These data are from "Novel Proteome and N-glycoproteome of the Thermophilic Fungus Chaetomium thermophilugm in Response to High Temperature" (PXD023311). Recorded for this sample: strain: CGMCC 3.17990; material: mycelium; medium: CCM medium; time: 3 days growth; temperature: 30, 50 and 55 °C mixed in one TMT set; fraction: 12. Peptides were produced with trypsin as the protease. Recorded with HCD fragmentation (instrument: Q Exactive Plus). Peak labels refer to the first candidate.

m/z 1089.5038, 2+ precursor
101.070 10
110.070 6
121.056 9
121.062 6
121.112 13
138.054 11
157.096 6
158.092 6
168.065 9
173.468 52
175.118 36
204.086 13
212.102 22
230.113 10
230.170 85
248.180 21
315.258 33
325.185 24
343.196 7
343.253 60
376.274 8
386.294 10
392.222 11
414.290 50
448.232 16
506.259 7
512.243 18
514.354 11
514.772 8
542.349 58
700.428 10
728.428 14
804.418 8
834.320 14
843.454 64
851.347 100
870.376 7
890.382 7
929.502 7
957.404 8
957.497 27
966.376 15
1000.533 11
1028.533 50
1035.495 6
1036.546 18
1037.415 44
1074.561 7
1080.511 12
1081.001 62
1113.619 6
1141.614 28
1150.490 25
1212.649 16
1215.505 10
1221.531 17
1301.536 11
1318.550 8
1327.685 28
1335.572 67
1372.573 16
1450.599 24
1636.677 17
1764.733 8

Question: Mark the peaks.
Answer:
y6: 851.347
whole tag: 230.170
y11: 1335.572
b5: 843.454
p-NH3(2+): 1081.001
b1: 343.253
b3: 542.349
b7: 1028.533
b2: 414.290
y8: 1037.415
y1: 175.118
a1: 315.258
b8: 1141.614
b10: 1327.685
b6: 957.497
y9: 1150.490
y12: 1450.599
y10: 1221.531
y13: 1636.677
y3: 448.232
b9: 1212.649
y7: 966.376
y6-NH3: 834.320
b4: 728.428
p-H2O(2+): 1080.511
a3: 514.354
a7: 1000.533
Imm-Q: 101.070
a4: 700.428
a2: 386.294
y14: 1764.733
y11-NH3: 1318.550
a6: 929.502
a8: 1113.619
y1-NH3: 158.092

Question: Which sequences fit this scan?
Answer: [TMT6plex]-LAQWDNAIADC[Carbamidomethyl]NEC[Carbamidomethyl]LR
Match confidence: 90%
Alternative assignments: none

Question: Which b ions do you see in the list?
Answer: b1, b2, b3, b4, b5, b6, b7, b8, b9 and b10.

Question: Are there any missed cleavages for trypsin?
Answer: None present.

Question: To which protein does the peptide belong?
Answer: E3 ubiquitin-protein ligase CHIP (CTHT_0036200, G0S7A9, Chaetomium thermophilum), residues 51 to 66.